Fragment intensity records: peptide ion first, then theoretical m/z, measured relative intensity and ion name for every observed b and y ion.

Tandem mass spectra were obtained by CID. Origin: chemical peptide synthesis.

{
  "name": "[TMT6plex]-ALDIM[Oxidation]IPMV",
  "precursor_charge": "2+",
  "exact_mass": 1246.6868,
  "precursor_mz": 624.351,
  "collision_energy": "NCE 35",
  "mz": [249.127, 346.180, 459.264, 606.299, 642.402, 789.438, 902.522],
  "ab": [2, 57, 3, 5, 1, 6, 100],
  "label": ["y2", "y3", "y4", "y5", "b4", "b5", "b6"]
}

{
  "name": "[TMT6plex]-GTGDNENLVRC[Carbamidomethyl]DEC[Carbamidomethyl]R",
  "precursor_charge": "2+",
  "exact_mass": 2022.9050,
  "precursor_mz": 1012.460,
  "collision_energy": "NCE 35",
  "mz": [335.150, 388.239, 445.261, 464.192, 497.713, 554.255, 560.288, 579.219, 611.277, 643.339, 674.331, 723.354, 732.820, 739.250, 780.867, 790.333, 803.373, 845.389, 869.368, 895.351, 917.416, 925.404, 994.419, 1030.500, 1129.569, 1221.546, 1464.632, 1560.727, 1689.770],
  "ab": [9, 1, 1, 10, 2, 2, 16, 6, 1, 4, 3, 2, 16, 3, 6, 1, 7, 3, 2, 1, 3, 6, 100, 1, 1, 3, 5, 11, 2],
  "label": ["y2", "b2", "b3", "y3", "y7 2+", "y8 2+", "b4", "y4", "y9 2+", "b10 2+", "b5", "b11 2+", "y11 2+", "y5", "b12 2+", "y12 2+", "b6", "b13 2+", "y14 2+", "y6", "b7", "b14 2+", "y7", "b8", "b9", "y9", "y11", "b12", "b13"]
}

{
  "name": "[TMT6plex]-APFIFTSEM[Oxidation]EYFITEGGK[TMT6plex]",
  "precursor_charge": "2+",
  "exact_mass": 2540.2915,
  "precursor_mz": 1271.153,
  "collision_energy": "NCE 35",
  "mz": [376.276, 398.260, 433.297, 490.319, 545.328, 619.361, 636.837, 658.413, 720.409, 774.876, 805.481, 833.493, 868.916, 906.529, 942.450, 980.561, 993.561, 998.992, 1121.053, 1122.603, 1143.625, 1272.667, 1398.681, 1419.703, 1548.745, 1561.745, 1635.777, 1708.813, 1736.825, 1821.897, 1883.893, 1922.945, 1996.978],
  "ab": [8, 3, 14, 97, 32, 27, 5, 51, 100, 3, 57, 51, 97, 43, 3, 97, 24, 5, 57, 59, 81, 8, 30, 41, 16, 76, 30, 30, 22, 24, 38, 14, 8],
  "label": ["y1", "b2", "y2", "y3", "b3", "y4", "y9 2+", "b4", "y5", "y11 2+", "b5", "y6", "y13 2+", "b6", "y14 2+", "y7", "b7", "y15 2+", "y17 2+", "b8", "y8", "y9", "b10", "y10", "y11", "b11", "y12", "b12", "y13", "b13", "y14", "b14", "y15"]
}

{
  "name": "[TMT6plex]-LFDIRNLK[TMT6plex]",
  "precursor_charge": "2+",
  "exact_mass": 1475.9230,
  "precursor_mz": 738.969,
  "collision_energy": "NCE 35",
  "mz": [343.254, 376.276, 380.256, 436.798, 489.360, 490.323, 494.311, 551.335, 567.845, 603.403, 605.350, 718.434, 759.504, 872.588, 874.535, 987.615, 988.578, 1101.662, 1134.683],
  "ab": [10, 10, 2, 58, 6, 6, 3, 1, 2, 14, 100, 8, 4, 95, 7, 5, 4, 4, 7],
  "label": ["b1", "y1", "y4 2+", "y5 2+", "y2", "b2", "y6 2+", "b7 2+", "y7 2+", "y3", "b3", "b4", "y4", "y5", "b5", "y6", "b6", "b7", "y7"]
}

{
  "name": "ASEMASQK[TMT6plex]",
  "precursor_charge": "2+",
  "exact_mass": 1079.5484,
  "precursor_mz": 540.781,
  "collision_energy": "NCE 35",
  "mz": [288.119, 331.705, 376.276, 397.226, 419.159, 461.747, 490.197, 504.334, 505.263, 577.229, 591.366, 662.403, 705.287, 793.444, 922.487],
  "ab": [12, 3, 92, 16, 20, 35, 56, 54, 22, 21, 100, 44, 36, 14, 1],
  "label": ["b3", "y4 2+", "y1", "y5 2+", "b4", "y6 2+", "b5", "y2", "y7 2+", "b6", "y3", "y4", "b7", "y5", "y6"]
}

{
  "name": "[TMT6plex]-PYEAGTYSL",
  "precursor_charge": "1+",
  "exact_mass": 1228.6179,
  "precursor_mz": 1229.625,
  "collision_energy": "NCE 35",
  "mz": [490.286, 619.329, 690.366, 747.387, 848.435, 1011.498, 1098.531],
  "ab": [19, 73, 45, 37, 78, 100, 79],
  "label": ["b2", "b3", "b4", "b5", "b6", "b7", "b8"]
}

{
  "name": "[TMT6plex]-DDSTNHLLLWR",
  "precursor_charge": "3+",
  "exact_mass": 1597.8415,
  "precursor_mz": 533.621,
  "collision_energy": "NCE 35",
  "mz": [175.119, 237.645, 345.197, 350.729, 361.198, 419.258, 450.206, 460.224, 474.282, 476.280, 506.749, 526.804, 547.256, 563.291, 570.320, 587.366, 619.833, 627.833, 648.304, 700.450, 712.872, 762.347, 837.509, 899.406],
  "ab": [4, 2, 5, 2, 11, 20, 100, 35, 36, 22, 66, 3, 9, 34, 36, 86, 18, 16, 9, 43, 11, 36, 6, 2],
  "label": ["y1", "y3 2+", "b1", "y5 2+", "y2", "y6 2+", "b6 2+", "b2", "y3", "y7 2+", "b7 2+", "y8 2+", "b3", "b8 2+", "y9 2+", "y4", "b9 2+", "y10 2+", "b4", "y5", "b10 2+", "b5", "y6", "b6"]
}

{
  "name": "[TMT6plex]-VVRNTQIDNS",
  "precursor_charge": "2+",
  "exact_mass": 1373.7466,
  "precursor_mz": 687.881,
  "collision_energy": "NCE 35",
  "mz": [329.239, 400.253, 428.307, 464.282, 520.824, 578.338, 584.408, 635.359, 927.557, 1040.641, 1046.522, 1155.668],
  "ab": [3, 1, 2, 6, 7, 100, 2, 29, 3, 3, 3, 2],
  "label": ["b1", "b5 2+", "b2", "b6 2+", "b7 2+", "b8 2+", "b3", "b9 2+", "b6", "b7", "y9", "b8"]
}

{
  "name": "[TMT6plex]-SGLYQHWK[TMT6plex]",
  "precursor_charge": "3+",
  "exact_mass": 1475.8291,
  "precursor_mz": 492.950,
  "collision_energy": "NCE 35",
  "mz": [350.211, 374.224, 376.276, 458.248, 551.288, 552.314, 562.355, 580.824, 650.371, 699.414, 778.430, 827.473, 915.489],
  "ab": [41, 3, 56, 51, 19, 3, 100, 2, 22, 22, 67, 1, 5],
  "label": ["y3 2+", "b2", "y1", "b6 2+", "b7 2+", "y6 2+", "y2", "y7 2+", "b4", "y3", "b5", "y4", "b6"]
}

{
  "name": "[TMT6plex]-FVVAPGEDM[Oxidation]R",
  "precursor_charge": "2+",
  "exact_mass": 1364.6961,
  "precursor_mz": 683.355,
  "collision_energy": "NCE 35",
  "mz": [322.154, 377.239, 437.181, 476.307, 495.240, 575.375, 646.413, 720.298, 791.335, 800.487, 890.404, 929.529, 989.472, 1044.556, 1191.592],
  "ab": [35, 11, 5, 13, 1, 21, 32, 15, 8, 2, 13, 13, 9, 100, 4],
  "label": ["y2", "b1", "y3", "b2", "y9 2+", "b3", "b4", "y6", "y7", "b6", "y8", "b7", "y9", "b8", "b9"]
}

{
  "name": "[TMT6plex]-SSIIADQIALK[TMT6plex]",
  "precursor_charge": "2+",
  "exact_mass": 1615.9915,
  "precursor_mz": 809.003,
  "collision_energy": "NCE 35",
  "mz": [317.202, 376.276, 404.234, 489.360, 517.318, 550.847, 560.397, 607.390, 630.402, 650.906, 673.481, 701.440, 801.540, 816.466, 916.567, 944.525, 987.604, 1057.609, 1100.688, 1128.646, 1213.772, 1241.730, 1300.804],
  "ab": [15, 63, 34, 71, 66, 2, 73, 5, 80, 7, 63, 49, 46, 100, 49, 49, 80, 46, 73, 51, 12, 32, 20],
  "label": ["b1", "y1", "b2", "y2", "b3", "y8 2+", "y3", "y9 2+", "b4", "y10 2+", "y4", "b5", "y5", "b6", "y6", "b7", "y7", "b8", "y8", "b9", "y9", "b10", "y10"]
}